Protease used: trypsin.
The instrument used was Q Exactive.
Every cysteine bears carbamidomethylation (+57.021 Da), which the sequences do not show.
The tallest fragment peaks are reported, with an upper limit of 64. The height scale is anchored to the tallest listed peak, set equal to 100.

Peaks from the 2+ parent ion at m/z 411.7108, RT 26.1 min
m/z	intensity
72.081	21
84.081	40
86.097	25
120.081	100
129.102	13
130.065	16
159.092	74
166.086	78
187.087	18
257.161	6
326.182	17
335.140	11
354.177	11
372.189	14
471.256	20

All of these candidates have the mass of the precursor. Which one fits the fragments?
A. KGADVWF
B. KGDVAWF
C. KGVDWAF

The answer is KGADVWF, option A.

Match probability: 0.98
Assigned peaks:
* 120.081 = immonium F
* 166.086 = y1
* 159.092 = immonium W
* 84.081 = immonium K-NH3
* 72.081 = immonium V
* 471.256 = b5
* 372.189 = b4
* 354.177 = b4-H2O
* 257.161 = b3